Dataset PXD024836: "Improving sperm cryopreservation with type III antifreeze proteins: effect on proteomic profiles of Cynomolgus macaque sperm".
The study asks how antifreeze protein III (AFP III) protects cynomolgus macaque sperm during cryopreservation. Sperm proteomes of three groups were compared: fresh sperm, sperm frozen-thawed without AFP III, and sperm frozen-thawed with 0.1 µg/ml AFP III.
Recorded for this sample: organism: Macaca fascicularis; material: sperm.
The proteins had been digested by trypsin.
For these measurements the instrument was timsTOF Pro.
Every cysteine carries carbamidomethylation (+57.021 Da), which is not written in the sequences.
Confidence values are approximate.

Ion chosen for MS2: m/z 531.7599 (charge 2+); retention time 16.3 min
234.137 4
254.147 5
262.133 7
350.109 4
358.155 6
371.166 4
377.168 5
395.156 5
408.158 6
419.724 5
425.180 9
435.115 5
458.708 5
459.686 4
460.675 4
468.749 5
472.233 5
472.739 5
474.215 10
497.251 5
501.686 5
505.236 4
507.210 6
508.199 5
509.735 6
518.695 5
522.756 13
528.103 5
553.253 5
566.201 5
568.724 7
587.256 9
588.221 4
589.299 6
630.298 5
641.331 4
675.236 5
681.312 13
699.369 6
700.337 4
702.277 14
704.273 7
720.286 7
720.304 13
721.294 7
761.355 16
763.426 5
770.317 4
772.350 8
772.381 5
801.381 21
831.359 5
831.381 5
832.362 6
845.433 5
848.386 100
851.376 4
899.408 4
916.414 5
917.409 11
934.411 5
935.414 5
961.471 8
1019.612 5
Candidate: TLSMRPDDK (confident, 99%)
Modifications: none
Backbone bonds with an ion: 7 of 8
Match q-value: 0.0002
Specificity: one end was not made by the enzyme
Order not fixed by the main ion series: M4-R5
Identified fragments: y2 (262.13) | y3 (377.17) | y4 (474.22) | y6 (761.36) | y7 (848.39) | y8 (961.47) | b5 (589.30) | b7 (801.38) | b8 (916.41) | b8^2 (458.71) | y7-NH3 (831.36) | y8-H2O^2 (472.23) | precursor-H2O^2 (522.76) | y8-H2O^2 M+1 (472.74) | y7-NH3 M+1 (832.36)